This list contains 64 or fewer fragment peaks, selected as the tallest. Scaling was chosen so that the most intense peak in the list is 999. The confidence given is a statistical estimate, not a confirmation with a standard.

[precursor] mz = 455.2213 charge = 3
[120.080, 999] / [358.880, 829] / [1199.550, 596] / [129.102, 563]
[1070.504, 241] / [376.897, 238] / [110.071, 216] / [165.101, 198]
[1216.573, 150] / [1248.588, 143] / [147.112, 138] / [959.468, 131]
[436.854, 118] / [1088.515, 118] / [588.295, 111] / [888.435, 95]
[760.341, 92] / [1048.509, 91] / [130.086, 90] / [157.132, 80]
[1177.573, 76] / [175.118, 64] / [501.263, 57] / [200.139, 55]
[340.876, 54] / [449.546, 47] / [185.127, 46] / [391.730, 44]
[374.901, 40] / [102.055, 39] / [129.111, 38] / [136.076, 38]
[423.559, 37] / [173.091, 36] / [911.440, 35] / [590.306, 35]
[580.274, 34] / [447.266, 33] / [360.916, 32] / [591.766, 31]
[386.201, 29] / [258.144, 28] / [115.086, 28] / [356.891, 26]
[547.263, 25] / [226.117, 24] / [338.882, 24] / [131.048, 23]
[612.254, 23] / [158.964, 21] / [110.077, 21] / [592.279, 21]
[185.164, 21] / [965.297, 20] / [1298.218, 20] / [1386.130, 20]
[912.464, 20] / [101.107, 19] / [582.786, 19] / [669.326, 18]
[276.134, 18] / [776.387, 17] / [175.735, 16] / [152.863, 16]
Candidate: FQEAKGDSPQEK [99%]
Molecular formula: C58H90N16O22
Calculated monoisotopic mass: 1362.6416 Da
Precursor error: +0.4 ppm
Explained intensity: 50%
Bonds covered: 8 of 11
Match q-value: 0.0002
From protein: Transcription factor A, mitochondrial (TFAM, Q00059)
Residues: 170-181
Taxon: Homo sapiens
Measured neutral mass: 1362.642 Da
Residues whose order the peaks leave open: G6-D7, P9-E11
Identified fragments:
[120.080, 999] "imm. F" / [358.880, 829] "unknown" / [1199.550, 596] "y11-NH3" / [129.102, 563] "y1-H2O"
[1070.504, 241] "unknown" / [376.897, 238] "unknown" / [110.071, 216] "unknown" / [165.101, 198] "unknown"
[1216.573, 150] "y11" / [1248.588, 143] "unknown" / [147.112, 138] "y1" / [959.468, 131] "y9"
[436.854, 118] "unknown" / [1088.515, 118] "unknown" / [588.295, 111] "y5" / [888.435, 95] "y8"
[760.341, 92] "y7" / [1048.509, 91] "unknown" / [130.086, 90] "y1-NH3" / [157.132, 80] "unknown"
[1177.573, 76] "unknown" / [175.118, 64] "unknown" / [501.263, 57] "y4" / [200.139, 55] "internal AK"
[340.876, 54] "unknown" / [449.546, 47] "precursor-NH3+++" / [185.127, 46] "unknown" / [391.730, 44] "unknown"
[374.901, 40] "unknown" / [102.055, 39] "imm. E" / [129.111, 38] "unknown" / [136.076, 38] "unknown"
[423.559, 37] "unknown" / [173.091, 36] "unknown" / [911.440, 35] "unknown" / [590.306, 35] "unknown"
[580.274, 34] "unknown" / [447.266, 33] "unknown" / [360.916, 32] "unknown" / [591.766, 31] "unknown"
[386.201, 29] "y3-H2O" / [258.144, 28] "y2-H2O" / [115.086, 28] "unknown" / [356.891, 26] "unknown"
[547.263, 25] "unknown" / [226.117, 24] "internal PQ" / [338.882, 24] "unknown" / [131.048, 23] "unknown"
[612.254, 23] "unknown" / [158.964, 21] "unknown" / [110.077, 21] "unknown" / [592.279, 21] "unknown"
[185.164, 21] "unknown" / [965.297, 20] "unknown" / [1298.218, 20] "unknown" / [1386.130, 20] "unknown"
[912.464, 20] "unknown" / [101.107, 19] "imm. K" / [582.786, 19] "unknown" / [669.326, 18] "unknown"
[276.134, 18] "b2" / [776.387, 17] "unknown" / [175.735, 16] "unknown" / [152.863, 16] "unknown"

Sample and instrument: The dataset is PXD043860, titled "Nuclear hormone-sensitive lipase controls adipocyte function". Sample source (organism): Homo sapiens. Protease: trypsin. Source instrument: Q Exactive. Where isotope peaks gave a fragment's charge, it was converted to its singly charged m/z.